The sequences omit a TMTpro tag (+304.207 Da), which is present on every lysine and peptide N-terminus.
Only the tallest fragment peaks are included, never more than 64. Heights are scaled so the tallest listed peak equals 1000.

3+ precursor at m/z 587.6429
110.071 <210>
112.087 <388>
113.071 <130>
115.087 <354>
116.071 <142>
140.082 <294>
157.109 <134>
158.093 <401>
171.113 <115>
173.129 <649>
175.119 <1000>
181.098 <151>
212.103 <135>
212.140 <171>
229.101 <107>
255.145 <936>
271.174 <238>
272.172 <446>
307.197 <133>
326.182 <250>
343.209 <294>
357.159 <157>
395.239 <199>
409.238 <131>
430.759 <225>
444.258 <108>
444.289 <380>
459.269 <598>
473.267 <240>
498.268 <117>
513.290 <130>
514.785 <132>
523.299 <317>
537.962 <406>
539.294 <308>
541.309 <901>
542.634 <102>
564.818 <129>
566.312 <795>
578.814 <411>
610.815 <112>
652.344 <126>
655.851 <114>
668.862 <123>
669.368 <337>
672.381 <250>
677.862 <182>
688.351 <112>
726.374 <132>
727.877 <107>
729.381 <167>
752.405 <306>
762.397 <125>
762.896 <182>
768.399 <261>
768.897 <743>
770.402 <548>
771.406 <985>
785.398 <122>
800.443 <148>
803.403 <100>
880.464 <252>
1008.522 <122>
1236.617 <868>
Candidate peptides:
1) RPMQQM[+15.9949]QPTAPR [99%]
Calculated monoisotopic mass: 1759.9146 Da | Explained intensity: 49% | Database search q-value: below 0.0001 | Organism: Homo sapiens
What each peak is: R-NH3 immonium (112.087), y1-H2O (157.109), y1-NH3 (158.093), y1 (175.119), y2-NH3 (255.145), b2-NH3++ (271.174), y2 (272.172), y3-NH3 (326.182), y3 (343.209), int. PMQ (357.159), b4++ (409.238), y4 (444.258), b5++ (473.267), y5-H2O (523.299), y5 (541.309), precursor-CH4SO+++ (566.312), b7++ (610.815), y6-NH3 (652.344), y6 (669.368), b3-NH3 (672.381), y7-CH4SO (752.405), b11-NH3++ (785.398), b4-NH3 (800.443), y8-CH4SO (880.464), y9-CH4SO (1008.522), y11-CH4SO (1236.617)

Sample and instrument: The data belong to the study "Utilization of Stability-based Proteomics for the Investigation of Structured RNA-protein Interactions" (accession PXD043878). Species sampled: Homo sapiens. Experimental condition: strain: LNCaP; material: nuclear lysate. Digest: trypsin. Setup: Orbitrap Exploris 480, HCD.